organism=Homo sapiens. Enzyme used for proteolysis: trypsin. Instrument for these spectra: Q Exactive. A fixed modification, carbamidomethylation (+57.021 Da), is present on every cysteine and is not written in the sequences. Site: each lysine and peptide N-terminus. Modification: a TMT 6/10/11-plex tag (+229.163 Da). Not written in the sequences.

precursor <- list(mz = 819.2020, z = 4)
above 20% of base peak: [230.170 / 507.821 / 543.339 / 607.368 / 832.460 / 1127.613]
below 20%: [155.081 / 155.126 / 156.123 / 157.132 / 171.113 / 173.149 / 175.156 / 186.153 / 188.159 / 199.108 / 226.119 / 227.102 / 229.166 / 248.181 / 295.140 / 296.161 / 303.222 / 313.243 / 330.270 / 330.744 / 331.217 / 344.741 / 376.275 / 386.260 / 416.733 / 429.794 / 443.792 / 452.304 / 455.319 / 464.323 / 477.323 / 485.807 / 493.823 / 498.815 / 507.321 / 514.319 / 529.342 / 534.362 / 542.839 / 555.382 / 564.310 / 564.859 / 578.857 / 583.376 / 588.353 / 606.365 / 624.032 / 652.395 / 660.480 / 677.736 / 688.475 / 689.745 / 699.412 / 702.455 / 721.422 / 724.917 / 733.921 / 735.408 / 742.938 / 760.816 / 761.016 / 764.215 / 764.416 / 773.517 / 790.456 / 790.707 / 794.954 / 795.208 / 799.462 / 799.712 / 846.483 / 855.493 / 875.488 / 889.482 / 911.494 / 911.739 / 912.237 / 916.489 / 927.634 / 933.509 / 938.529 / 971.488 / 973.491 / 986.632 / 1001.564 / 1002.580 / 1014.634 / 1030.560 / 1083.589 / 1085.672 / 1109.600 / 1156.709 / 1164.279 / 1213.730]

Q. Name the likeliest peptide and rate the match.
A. TKPTQAAGPSS[+79.9663]PQKPPTPEETK (good, 95%)

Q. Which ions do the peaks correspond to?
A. 376.275 [y1]; 477.323 [y2]; 606.365 [y3]; 735.408 [y4]; 832.460 [y5]; 416.733 [y5(2+)]; 933.509 [y6]; 1030.560 [y7]; 1127.613 [y8]; 564.310 [y8(2+)]; 742.938 [y9(2+)]; 855.493 [y11(2+)]; 331.217 [b1]; 688.475 [b2]; 344.741 [b2(2+)]; 443.792 [b4(2+)]; 1014.634 [b5]; 507.821 [b5(2+)]; 1085.672 [b6]; 543.339 [b6(2+)]; 1156.709 [b7]; 578.857 [b7(2+)]; 1213.730 [b8]; 607.368 [b8(2+)]; 699.412 [b10(2+)]; 588.353 [y3-18]; 916.489 [y6-17]; 1109.600 [y8-18]; 498.815 [b5-18(2+)]; 733.921 [b11-98(2+)]; 846.483 [b13-98(2+)]; 303.222 [a1]; 660.480 [a2]; 986.632 [a5]; 155.081 [int GP]; 171.113 [int PT-28]; 199.108 [int PT]; 226.119 [int PQ]; 227.102 [int PE]; 296.161 [int PPT]; 455.319 [int KP]; 583.376 [int PQK]; 230.170 [tag ion]

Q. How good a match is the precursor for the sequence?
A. Error in ppm: -1.2 (calculated m/z 819.2030).

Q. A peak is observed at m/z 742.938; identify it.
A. The ion y9(2+) accounts for m/z 742.938: the last 9 residues (KPPTPEETK), charge 2+.